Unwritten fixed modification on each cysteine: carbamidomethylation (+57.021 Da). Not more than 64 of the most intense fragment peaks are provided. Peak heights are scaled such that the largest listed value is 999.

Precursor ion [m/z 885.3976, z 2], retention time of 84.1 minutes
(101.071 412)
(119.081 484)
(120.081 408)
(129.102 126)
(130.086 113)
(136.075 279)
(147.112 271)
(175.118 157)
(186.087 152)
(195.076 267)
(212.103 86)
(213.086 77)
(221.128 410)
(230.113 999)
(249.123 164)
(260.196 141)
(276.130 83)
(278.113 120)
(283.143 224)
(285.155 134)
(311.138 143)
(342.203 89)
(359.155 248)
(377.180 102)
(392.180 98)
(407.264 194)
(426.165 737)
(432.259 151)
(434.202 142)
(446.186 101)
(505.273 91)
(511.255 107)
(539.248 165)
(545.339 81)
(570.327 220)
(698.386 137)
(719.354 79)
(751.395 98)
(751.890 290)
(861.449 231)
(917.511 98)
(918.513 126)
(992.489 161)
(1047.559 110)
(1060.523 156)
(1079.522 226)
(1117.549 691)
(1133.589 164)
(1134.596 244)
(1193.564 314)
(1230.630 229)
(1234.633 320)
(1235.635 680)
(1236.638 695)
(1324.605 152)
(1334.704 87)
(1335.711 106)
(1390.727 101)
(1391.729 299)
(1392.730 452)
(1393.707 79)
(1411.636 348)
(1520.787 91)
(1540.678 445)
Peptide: TQESMNSMYQYFIK
How sure: 0.99
Theoretical neutral mass: 1768.7800 Da
Matched intensity: 38%
Cleavages seen: 12 of 13
Protein match: Endoplasmic reticulum vesicle transporter C-terminal domain-containing protein (AXG93_2018s1530, A0A176WFT5)
Position in protein: 272-285
Observed mass: 1768.781 Da
Residues the ladder does not order: T1-Q2
Matched peaks:
b2	230.113
y12	1540.678
imm. Q	101.071
imm. F	120.081
y11	1411.636
y9	1193.564
imm. Y	136.075
y1	147.112
b3	359.155
y6	861.449
y8	1079.522
y4	570.327
y3	407.264
y7	992.489
y10	1324.605
y2	260.196
y5	698.386
y1-H2O	129.102
y1-NH3	130.086
b4	446.186
b2-H2O	212.103
b2-NH3	213.086
Further peaks fit a co-eluting peptide: FYDLLGGGNLNSEIEK, charge 2, m/z 884.94; its peaks: b2 311.138, b3 426.165, b4 539.248, y6 719.354, y10 1060.523, y11 1117.549, y12 1230.630

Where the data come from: The sample is from Marchantia polymorpha. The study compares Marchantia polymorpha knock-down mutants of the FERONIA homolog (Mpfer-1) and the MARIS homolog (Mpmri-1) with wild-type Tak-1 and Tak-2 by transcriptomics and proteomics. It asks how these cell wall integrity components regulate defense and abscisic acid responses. Sample conditions: run type: fraction series; material: thallus with rhizoids; pooled conditions: Tak-1, Tak-2, Mpfer-1, Mpmri-1; extract: strong cation exchange fractionation; fraction: SCX fraction 7. Digestion of the proteins employed trypsin. Mass spectrometer Q Exactive Plus, fragmentation HCD.